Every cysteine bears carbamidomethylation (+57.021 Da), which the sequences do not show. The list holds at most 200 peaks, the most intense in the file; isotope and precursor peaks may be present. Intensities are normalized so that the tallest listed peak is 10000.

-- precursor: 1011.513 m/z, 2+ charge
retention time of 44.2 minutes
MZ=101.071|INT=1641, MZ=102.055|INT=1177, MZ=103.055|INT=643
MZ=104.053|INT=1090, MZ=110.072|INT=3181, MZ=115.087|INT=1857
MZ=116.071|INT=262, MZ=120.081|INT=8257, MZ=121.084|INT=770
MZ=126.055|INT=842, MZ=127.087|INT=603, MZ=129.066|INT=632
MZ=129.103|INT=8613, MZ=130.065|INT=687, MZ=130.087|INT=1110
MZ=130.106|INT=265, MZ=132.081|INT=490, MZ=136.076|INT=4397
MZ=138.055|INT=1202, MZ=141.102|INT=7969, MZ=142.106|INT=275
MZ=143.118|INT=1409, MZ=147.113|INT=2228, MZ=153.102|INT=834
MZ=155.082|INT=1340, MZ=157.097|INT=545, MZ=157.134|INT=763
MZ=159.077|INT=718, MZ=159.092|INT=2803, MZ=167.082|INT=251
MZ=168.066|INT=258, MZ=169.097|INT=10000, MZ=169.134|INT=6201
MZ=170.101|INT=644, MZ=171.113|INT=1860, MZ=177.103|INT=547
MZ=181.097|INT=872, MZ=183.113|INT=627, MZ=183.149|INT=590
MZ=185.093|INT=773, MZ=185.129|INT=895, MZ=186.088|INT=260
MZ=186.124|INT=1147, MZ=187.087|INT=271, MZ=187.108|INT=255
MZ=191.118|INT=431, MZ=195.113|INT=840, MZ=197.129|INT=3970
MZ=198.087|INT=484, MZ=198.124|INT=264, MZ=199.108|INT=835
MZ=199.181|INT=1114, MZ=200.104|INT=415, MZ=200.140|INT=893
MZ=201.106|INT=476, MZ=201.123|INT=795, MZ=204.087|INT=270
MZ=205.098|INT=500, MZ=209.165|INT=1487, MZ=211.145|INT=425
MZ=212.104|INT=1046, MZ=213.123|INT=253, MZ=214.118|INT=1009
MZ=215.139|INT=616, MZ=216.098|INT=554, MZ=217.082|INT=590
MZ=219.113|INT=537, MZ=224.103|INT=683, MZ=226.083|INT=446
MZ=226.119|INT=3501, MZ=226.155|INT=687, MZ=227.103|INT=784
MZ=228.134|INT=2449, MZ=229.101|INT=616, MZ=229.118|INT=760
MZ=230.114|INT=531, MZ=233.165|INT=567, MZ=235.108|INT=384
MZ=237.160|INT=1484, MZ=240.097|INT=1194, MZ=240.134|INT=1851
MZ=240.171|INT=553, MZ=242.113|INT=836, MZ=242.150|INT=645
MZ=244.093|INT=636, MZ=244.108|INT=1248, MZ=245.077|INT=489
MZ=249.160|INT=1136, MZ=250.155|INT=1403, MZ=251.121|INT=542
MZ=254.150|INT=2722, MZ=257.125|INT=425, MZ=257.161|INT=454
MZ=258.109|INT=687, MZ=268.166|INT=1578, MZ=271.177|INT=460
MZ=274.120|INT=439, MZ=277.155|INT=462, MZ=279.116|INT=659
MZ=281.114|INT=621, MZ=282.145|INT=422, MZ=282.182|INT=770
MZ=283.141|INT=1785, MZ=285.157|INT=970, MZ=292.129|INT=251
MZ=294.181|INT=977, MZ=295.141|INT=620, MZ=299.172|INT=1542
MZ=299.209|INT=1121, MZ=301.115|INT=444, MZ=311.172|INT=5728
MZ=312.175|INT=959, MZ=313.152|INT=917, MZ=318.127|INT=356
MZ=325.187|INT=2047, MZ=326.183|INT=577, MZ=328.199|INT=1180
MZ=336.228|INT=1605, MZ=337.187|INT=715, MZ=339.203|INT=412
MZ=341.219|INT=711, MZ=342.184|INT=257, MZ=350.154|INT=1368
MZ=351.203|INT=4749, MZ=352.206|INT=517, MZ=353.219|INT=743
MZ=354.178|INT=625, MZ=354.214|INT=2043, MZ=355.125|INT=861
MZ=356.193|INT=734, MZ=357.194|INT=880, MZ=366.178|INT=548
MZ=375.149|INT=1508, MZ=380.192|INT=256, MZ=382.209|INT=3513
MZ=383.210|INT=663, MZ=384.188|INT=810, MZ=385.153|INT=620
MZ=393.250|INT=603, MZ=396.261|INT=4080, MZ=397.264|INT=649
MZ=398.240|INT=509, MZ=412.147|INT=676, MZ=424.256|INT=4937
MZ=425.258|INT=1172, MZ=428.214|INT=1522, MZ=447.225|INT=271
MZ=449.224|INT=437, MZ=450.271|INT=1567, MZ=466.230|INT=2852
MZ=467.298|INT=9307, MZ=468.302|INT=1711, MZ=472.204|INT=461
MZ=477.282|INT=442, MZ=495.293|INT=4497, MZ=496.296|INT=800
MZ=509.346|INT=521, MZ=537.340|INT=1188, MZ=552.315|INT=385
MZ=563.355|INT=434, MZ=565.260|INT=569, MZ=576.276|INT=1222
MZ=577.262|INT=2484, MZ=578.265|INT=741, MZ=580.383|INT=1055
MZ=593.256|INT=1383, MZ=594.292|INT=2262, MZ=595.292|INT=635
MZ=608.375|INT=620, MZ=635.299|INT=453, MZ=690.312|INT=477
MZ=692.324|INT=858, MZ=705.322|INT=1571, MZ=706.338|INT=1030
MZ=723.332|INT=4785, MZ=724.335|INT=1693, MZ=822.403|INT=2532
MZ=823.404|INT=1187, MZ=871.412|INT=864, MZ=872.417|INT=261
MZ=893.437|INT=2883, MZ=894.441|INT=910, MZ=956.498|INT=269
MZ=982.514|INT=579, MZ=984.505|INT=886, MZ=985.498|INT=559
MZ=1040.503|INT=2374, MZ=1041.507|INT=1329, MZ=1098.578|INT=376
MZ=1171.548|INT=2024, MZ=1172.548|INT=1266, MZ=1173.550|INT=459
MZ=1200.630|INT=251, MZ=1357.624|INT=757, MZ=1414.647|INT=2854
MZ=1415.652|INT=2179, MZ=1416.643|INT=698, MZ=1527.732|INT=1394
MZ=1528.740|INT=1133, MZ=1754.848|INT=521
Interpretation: APVGGIIGWMFAVEQDGFK (prob. 99%)
PTMs: none | Elemental formula: C95H140N22O25S | Calculated monoisotopic mass: 2021.0081 Da | Explained intensity: 58% | Protein: Nidogen-1 (NID1, P14543) | Position in protein: 488-506
Peak identities: 169.097: b2, 467.298: a6, 129.103: y1-H2O, 120.081: imm F, 141.102: a2, 311.172: internal PVGG, 424.256: internal PVGGI, 723.332: y6, 351.203: y3, 495.293: b6, 382.209: b5, 893.437: y8, 1414.647: y12, 466.230: y4, 159.092: imm W, 254.150: internal PVG, 822.403: y7, 577.262: y5-NH3, 228.134: internal GGI, 1040.503: y9, 594.292: y5, 147.113: y1, 1415.652: y12 M+1, 325.187: b4, 354.214: a5, 1171.548: y10, 468.302: a6 M+1, 724.335: y6 M+1, 101.071: imm Q, 268.166: b3, 705.322: y6-H2O, 428.214: internal AVEQ, 375.149: internal GWM, 250.155: b3-H2O, 1527.732: y13, 350.154: internal MFA, 1041.507: y9 M+1, 1172.548: y10 M+1, 576.276: y5-H2O, 537.340: internal PVGGII, 823.404: y7 M+1, 102.055: imm E, 425.258: internal PVGGI M+1, 1528.740: y13 M+1, 130.087: y1-NH3, 104.053: imm M, 580.383: a7, 214.118: internal VGG, 294.181: y2, 312.175: internal PVGG M+1, 894.441: y8 M+1, 357.194: internal IGW, 496.296: b6 M+1, 121.084: imm F M+1, 1357.624: y11, 578.265: y5-NH3 M+1, 341.219: internal GGII, 1416.643: y12 M+2, 383.210: b5 M+1, 170.101: b2 M+1, 595.292: y5 M+1, 608.375: b7, 982.514: b10, 240.171: a3, 1754.848: y16, 352.206: y3 M+1, 277.155: y2-NH3, 472.204: internal VEQD, 1173.550: y10 M+2, 301.115: internal QDG, 477.282: b6-H2O, 449.224: internal MFAV, 142.106: a2 M+1, 447.225: internal FAVE, 130.106: y1-H2O M+1, 1200.630: b12

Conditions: Species: Homo sapiens. Fragmentation was carried out by HCD.